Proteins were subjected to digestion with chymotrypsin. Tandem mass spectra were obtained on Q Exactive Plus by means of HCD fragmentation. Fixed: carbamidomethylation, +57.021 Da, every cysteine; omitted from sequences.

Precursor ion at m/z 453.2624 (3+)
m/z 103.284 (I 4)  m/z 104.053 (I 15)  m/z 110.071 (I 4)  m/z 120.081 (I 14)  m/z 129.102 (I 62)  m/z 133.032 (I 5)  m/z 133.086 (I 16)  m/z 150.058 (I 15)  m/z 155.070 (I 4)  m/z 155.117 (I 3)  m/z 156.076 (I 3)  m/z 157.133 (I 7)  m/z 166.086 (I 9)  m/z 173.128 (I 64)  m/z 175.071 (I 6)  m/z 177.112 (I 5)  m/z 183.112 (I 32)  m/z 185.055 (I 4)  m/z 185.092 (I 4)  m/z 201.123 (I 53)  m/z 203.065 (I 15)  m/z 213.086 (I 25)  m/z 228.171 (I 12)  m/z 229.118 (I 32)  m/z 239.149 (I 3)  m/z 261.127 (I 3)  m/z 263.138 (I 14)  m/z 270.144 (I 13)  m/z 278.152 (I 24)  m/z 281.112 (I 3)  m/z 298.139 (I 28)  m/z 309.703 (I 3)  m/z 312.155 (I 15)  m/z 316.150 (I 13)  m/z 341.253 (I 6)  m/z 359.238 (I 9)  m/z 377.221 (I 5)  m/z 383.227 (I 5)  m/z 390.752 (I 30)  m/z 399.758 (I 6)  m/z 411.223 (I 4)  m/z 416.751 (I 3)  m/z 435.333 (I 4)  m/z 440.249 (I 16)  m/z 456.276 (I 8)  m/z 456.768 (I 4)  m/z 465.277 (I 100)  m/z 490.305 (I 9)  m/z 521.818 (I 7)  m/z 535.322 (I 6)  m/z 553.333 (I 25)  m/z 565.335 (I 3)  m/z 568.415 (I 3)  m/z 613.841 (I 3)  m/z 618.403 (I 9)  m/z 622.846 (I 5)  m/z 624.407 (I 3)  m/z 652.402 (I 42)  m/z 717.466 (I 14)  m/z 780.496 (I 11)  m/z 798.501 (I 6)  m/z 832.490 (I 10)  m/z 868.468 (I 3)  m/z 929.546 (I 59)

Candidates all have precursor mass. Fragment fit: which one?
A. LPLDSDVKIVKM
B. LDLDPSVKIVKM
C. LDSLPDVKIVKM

C, peptide LDSLPDVKIVKM.

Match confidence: very strong
Assignments: 465.277: y8(2+) | 929.546: y8 | 201.123: a2 | 652.402: int PDVKIV | 229.118: b2 | 298.139: b3-H2O | 213.086: int PD | 553.333: int PDVKI | 278.152: y2 | 440.249: int PDVK | 312.155: int PDV | 203.065: int DS | 104.053: immonium M | 150.058: y1 | 717.466: y6 | 316.150: b3 | 228.171: int VK | 832.490: y7 | 359.238: y6(2+) | 618.403: y5 | 490.305: y4 | 456.276: y8-H2O(2+) | 521.818: y9(2+) | 341.253: int VKI | 175.071: int DS-CO | 377.221: y3 | 622.846: y11(2+) | 411.223: b4-H2O | 185.092: int PD-CO | 185.055: int DS-H2O | 456.768: y8-NH3(2+) | 261.127: y2-NH3 | 868.468: b8 | 416.751: y7(2+) | 613.841: y11-H2O(2+) | 565.335: y10(2+) | 309.703: y5(2+)